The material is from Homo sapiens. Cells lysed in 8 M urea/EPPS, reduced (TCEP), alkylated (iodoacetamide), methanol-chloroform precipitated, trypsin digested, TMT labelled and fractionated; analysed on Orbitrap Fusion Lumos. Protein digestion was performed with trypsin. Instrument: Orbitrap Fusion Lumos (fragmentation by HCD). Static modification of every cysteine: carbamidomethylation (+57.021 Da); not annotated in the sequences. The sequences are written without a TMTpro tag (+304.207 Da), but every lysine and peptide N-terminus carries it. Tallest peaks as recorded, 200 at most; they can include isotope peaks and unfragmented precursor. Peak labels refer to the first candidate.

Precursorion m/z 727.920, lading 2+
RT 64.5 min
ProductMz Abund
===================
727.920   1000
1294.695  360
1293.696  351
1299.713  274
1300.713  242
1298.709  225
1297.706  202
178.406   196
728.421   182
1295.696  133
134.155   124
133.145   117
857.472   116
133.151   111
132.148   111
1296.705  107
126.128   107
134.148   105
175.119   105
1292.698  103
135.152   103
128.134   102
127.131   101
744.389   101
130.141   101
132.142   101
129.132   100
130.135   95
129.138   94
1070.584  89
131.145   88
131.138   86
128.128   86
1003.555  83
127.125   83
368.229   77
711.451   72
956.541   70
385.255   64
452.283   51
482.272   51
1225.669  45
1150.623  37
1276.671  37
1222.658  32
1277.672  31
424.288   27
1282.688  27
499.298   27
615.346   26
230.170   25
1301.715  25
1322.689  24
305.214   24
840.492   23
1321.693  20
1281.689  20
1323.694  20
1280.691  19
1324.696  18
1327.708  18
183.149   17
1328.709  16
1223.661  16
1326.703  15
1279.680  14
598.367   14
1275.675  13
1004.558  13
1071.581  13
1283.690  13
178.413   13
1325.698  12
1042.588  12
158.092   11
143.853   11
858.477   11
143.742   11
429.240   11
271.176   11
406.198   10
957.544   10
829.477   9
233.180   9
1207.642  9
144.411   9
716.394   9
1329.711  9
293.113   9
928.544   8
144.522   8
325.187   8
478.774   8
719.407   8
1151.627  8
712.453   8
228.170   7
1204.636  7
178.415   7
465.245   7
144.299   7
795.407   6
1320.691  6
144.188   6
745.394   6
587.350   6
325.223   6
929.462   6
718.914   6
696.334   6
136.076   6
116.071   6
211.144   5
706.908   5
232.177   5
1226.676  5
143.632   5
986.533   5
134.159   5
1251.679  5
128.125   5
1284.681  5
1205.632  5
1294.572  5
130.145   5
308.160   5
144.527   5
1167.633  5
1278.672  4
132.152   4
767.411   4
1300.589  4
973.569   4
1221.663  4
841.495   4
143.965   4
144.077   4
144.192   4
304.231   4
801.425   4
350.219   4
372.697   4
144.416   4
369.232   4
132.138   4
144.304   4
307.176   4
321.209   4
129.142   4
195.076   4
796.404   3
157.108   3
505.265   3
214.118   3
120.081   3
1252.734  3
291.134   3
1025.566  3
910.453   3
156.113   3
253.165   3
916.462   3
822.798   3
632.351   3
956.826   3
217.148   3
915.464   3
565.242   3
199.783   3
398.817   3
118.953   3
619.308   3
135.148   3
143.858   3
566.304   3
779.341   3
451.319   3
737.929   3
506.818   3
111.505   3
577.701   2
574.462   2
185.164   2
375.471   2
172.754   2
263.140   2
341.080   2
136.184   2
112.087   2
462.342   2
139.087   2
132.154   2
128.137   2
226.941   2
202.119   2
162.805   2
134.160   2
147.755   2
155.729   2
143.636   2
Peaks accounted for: y1 +R at 175.119 | y3 +PL at 385.255 | y4 +N at 499.298 | y5 +V at 598.367 | y6 +L at 711.451 | y7 +E at 840.492 | y8 +Y at 1003.555 | b1 +F at 452.283 | b2 +Y at 615.346 | b3 +E at 744.389 | b4 +L at 857.472 | b5 +V at 956.541 | b6 +N at 1070.584 | b7 +P at 1167.633 | y1-H2O at 157.108 | y1-NH3 at 158.092 | y2-NH3 at 271.176 | y3-NH3 at 368.229 | y4-NH3 at 482.272 | y8-NH3 at 986.533 | a1 at 424.288 | a2 at 587.350 | a3 at 716.394 | a4 at 829.477 | a5 at 928.544 | a6 at 1042.588 | precursor-H2O^2 at 718.914 | precursor-NH3^2 at 719.407 | precursor^2 at 727.920 | internal NPL at 325.187 | internal YEL at 406.198 | internal YELV at 505.265 | immonium R-NH3 at 112.087 | immonium F at 120.081 | immonium Y at 136.076 | cleaved tag at 305.214 | reporter ion at 126.128 | reporter ion at 127.125 | reporter ion at 127.131 | reporter ion at 128.125 | reporter ion at 128.128 | reporter ion at 128.134 | reporter ion at 128.137 | reporter ion at 129.132 | reporter ion at 129.138 | reporter ion at 129.142 | reporter ion at 130.135 | reporter ion at 130.141 | reporter ion at 130.145 | reporter ion at 131.138 | reporter ion at 131.145 | reporter ion at 132.138 | reporter ion at 132.142 | reporter ion at 132.148 | reporter ion at 132.152 | reporter ion at 132.154 | reporter ion at 133.145 | reporter ion at 133.151 | reporter ion at 134.148 | reporter ion at 134.155 | reporter ion at 134.159 | reporter ion at 134.160 | reporter ion at 135.148 | reporter ion at 135.152 | y3-NH3 13C at 369.232 | y6 13C at 712.453 | precursor^2 13C at 728.421 | b3 13C at 745.394 | y7 13C at 841.495 | b4 13C at 858.477 | b5 13C at 957.544 | y8 13C at 1004.558 | b6 13C at 1071.581
Possible peptides:
1) FYELVNPLR, probability 0.99
Mods: only the fixed ones; Molecular formula: C63[13C]7H108N14[15N]2O17; Theoretical neutral mass: 1453.8254 Da; Explained intensity: 58%; Bonds covered: 8 of 8; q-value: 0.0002; Species: Homo sapiens